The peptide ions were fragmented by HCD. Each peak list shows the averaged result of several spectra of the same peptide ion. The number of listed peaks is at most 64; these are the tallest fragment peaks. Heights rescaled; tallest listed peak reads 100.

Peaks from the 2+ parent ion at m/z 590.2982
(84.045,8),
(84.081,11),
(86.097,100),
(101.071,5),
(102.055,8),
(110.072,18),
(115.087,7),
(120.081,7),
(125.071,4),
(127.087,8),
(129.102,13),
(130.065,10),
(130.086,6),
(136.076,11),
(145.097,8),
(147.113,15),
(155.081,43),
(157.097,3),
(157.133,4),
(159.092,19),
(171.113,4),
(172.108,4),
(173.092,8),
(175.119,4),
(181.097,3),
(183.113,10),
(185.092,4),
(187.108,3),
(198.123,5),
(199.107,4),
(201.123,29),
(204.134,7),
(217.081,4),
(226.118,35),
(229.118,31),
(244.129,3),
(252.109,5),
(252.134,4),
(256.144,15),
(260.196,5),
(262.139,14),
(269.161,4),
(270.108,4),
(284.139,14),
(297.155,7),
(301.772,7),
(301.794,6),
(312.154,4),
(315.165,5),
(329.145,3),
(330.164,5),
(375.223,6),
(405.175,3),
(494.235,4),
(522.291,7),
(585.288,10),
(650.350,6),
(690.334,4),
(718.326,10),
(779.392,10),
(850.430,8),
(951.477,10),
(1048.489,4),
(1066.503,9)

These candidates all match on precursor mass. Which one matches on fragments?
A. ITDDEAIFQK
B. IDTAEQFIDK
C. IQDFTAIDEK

Answer: B
Matched b and y ions: 4 for A, 11 for B and 2 for C.

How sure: 0.99
Marked peaks:
mz,ion
147.113,y1
262.139,y2
375.223,y3
522.291,y4
650.350,y5
779.392,y6
850.430,y7
951.477,y8
1066.503,y9
229.118,b2
330.164,b3
129.102,y1-H2O
130.086,y1-NH3
244.129,y2-H2O
1048.489,y9-H2O
312.154,b3-H2O
201.123,a2
145.097,int TA-CO
155.081,int TA-H2O
173.092,int TA
217.081,int DT
329.145,int AEQ
405.175,int EQF
84.045,Imm-E-H2O
84.081,Imm-K-NH3
86.097,Imm-L/I
101.071,Imm-Q
102.055,Imm-E
120.081,Imm-F